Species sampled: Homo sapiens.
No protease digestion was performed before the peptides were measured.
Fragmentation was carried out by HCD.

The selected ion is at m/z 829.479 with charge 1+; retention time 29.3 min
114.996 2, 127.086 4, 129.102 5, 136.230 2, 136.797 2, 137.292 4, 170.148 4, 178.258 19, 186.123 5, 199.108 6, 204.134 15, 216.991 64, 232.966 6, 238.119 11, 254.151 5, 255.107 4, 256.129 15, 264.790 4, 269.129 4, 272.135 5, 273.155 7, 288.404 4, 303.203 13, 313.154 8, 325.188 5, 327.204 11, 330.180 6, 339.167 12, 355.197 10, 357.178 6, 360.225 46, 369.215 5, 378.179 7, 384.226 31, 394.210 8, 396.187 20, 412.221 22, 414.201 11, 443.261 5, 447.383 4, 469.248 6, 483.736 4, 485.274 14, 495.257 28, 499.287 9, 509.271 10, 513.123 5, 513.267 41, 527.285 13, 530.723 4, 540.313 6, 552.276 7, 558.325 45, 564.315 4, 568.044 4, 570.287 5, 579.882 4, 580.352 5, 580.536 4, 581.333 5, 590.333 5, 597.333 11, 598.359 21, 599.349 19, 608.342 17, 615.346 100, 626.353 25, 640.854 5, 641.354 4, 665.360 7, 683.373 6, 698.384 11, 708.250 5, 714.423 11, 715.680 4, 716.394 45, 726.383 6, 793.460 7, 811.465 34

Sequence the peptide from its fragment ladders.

For the precursor at m/z 829.479 in charge state 1+, the neutral mass is 828.472 Da.

y series, reading in from the C-terminus, initial value water plus a proton (19.018):
y2 204.134: +185.116 = a gap that could be G + K
y3 303.203: +99.069 = V
y4 360.225: +57.022 = G
y6 558.325: +198.100 = a gap that could be P + T
y7 615.346: +57.021 = G
y8 716.394: +101.048 = T
Remaining mass between the last y ion and MH+: 113.09 = L/I

b series read N-terminus first; origin at a proton (1.007):
b? 369.215: +368.208 = an unresolved gap
b? 527.285: +158.070 = a gap that could be A + S, or G + T
b? 626.353: +99.068 = V
b? 683.373: +57.020 = G
Last b -> MH+ - H2O (whole peptide): 128.10 = K

b 369.215 plus y 558.325 differs from the neutral mass plus two protons by 97.05 = P
b 369.215 plus y 360.225 differs from the neutral mass plus two protons by 101.05 = T

Matched peptide: ITGPTGVGK. Calculated mass: 828.471 Da. The ladders do not distinguish L from I.

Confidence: confident, 98%
Annotation: {"y2": 204.134, "y3": 303.203, "y4": 360.225, "y6": 558.325, "y7": 615.346, "y8": 716.394, "b4": 369.215, "b6": 527.285, "b7": 626.353, "b8": 683.373, "y1-H2O": 129.102, "y2-H2O": 186.123, "y5-H2O": 443.261, "y6-H2O": 540.313, "y7-H2O": 597.333, "y8-H2O": 698.384, "b6-H2O": 509.271, "b7-H2O": 608.342, "b8-H2O": 665.360, "a6": 499.287, "a7": 598.359, "parent-H2O": 811.465, "int PT": 199.108, "int TGP-H2O": 238.119, "int TGP": 256.129, "int PTGV": 355.197, "int TGPT": 357.178, "int PTGVG": 412.221}